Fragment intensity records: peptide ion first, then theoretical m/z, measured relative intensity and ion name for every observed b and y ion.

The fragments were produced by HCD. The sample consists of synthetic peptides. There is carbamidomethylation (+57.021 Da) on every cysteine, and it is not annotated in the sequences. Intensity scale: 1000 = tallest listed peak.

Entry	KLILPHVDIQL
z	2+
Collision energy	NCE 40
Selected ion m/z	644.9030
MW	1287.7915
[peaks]
132.102 <227> "y1"
242.186 <306> "b2"
260.160 <221> "y2"
351.737 <310> "b6++"
355.270 <419> "b3"
373.245 <24> "y3"
401.271 <24> "b7++"
458.784 <1000> "b8++"
468.354 <513> "b4"
515.326 <49> "b9++"
565.407 <145> "b5"
587.340 <24> "y5"
702.466 <187> "b6"
724.399 <133> "y6"
801.535 <98> "b7"
821.452 <313> "y7"
916.561 <370> "b8"
934.536 <68> "y8"
1029.646 <142> "b9"
1047.620 <39> "y9"
1157.704 <18> "b10"
1160.704 <24> "y10"
END

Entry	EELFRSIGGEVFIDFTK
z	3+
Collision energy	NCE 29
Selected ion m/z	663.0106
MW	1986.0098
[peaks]
147.113 <55> "y1"
248.160 <105> "y2"
259.092 <171> "b2"
312.174 <16> "y5++"
372.177 <21> "b3"
385.708 <93> "y6++"
395.229 <174> "y3"
435.242 <49> "y7++"
495.256 <29> "b9++"
510.256 <364> "y4"
559.777 <35> "b10++"
609.312 <13> "b11++"
613.327 <6> "y11++"
623.340 <513> "y5"
675.346 <12> "b5"
682.846 <6> "b12++"
734.893 <111> "y13++"
762.378 <51> "b6"
770.408 <1000> "y6"
808.428 <244> "y14++"
864.970 <427> "y15++"
869.477 <301> "y7"
875.462 <50> "b7"
929.491 <52> "y16++"
932.484 <35> "b8"
989.505 <43> "b9"
998.519 <34> "y8"
1055.541 <49> "y9"
1112.562 <204> "y10"
1118.548 <196> "b10"
1217.616 <52> "b11"
1225.646 <8> "y11"
1364.684 <8> "b12"
END

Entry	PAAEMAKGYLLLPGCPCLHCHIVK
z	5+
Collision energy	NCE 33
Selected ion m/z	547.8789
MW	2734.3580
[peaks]
147.113 <160> "y1"
169.097 <185> "b2"
240.134 <137> "b3"
246.181 <157> "y2"
350.178 <16> "b7++"
359.265 <37> "y3"
369.177 <172> "b4"
378.689 <11> "b8++"
397.211 <18> "y6++"
460.221 <125> "b9++"
493.234 <527> "y12+++"
496.324 <46> "y4"
500.217 <151> "b5"
516.763 <220> "b10++"
533.768 <31> "y8++"
571.254 <249> "b6"
573.305 <157> "b11++"
582.294 <361> "y9++"
656.355 <124> "y5"
662.310 <133> "y10++"
690.820 <206> "y11++"
699.349 <106> "b7"
739.347 <1000> "y12++"
756.371 <42> "b8"
793.414 <152> "y6"
795.889 <26> "y13++"
906.498 <61> "y7"
919.434 <111> "b9"
1032.518 <212> "b10"
1066.528 <23> "y8"
1145.602 <64> "b11"
1163.581 <177> "y9"
END

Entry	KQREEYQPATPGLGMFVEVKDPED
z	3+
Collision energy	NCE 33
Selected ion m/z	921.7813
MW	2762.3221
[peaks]
360.140 <825> "y3"
475.167 <222> "y4"
481.738 <484> "b7++"
530.265 <319> "b8++"
565.783 <345> "b9++"
603.262 <434> "y5"
616.307 <172> "b10++"
671.347 <177> "b5"
778.397 <171> "b14++"
831.373 <418> "y7"
834.410 <153> "b6"
930.441 <332> "y8"
962.469 <1000> "b7"
1077.510 <150> "y9"
1130.559 <187> "b9"
1231.607 <222> "b10"
END

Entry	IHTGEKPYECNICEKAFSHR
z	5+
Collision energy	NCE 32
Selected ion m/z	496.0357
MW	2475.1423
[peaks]
175.119 <247> "y1"
251.150 <707> "b2"
312.178 <168> "y2"
373.209 <104> "y6++"
399.210 <363> "y3"
437.730 <146> "y7++"
463.740 <102> "b8++"
517.745 <1000> "y8++"
528.261 <141> "b9++"
538.262 <110> "b5"
546.278 <432> "y4"
574.287 <243> "y9++"
604.271 <87> "y14+++"
608.277 <168> "b10++"
617.315 <606> "y5"
631.309 <112> "y10++"
665.298 <113> "b11++"
711.324 <104> "y11++"
745.410 <161> "y6"
874.453 <89> "y7"
905.904 <84> "y14++"
END

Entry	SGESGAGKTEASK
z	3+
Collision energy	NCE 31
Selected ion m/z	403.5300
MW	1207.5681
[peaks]
145.061 <498> "b2"
147.113 <230> "y1"
234.145 <120> "y2"
274.103 <192> "b3"
305.182 <160> "y3"
360.698 <114> "y7++"
396.217 <232> "y8++"
424.727 <390> "y9++"
468.243 <1000> "y10++"
532.765 <213> "y11++"
535.272 <300> "y5"
561.275 <506> "y12++"
720.389 <315> "y7"
791.426 <94> "y8"
848.447 <136> "y9"
935.479 <156> "y10"
END

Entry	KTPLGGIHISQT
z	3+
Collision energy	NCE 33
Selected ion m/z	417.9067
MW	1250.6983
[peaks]
120.066 <1000> "y1"
230.150 <354> "b2"
249.158 <32> "b5++"
327.203 <463> "b3"
402.740 <436> "b8++"
440.287 <65> "b4"
459.282 <123> "b9++"
463.259 <41> "y9++"
497.308 <44> "b5"
502.798 <180> "b10++"
554.330 <48> "b6"
667.414 <143> "b7"
804.473 <133> "b8"
END

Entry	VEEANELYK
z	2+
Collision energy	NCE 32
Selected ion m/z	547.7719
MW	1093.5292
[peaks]
147.113 <136> "y1"
229.118 <691> "b2"
310.176 <266> "y2"
333.676 <4> "y5++"
358.161 <69> "b3"
369.195 <12> "y6++"
423.260 <148> "y3"
429.198 <12> "b4"
543.241 <5> "b5"
552.303 <87> "y4"
666.346 <150> "y5"
672.284 <10> "b6"
737.383 <344> "y6"
785.368 <5> "b7"
866.425 <1000> "y7"
995.468 <471> "y8"
END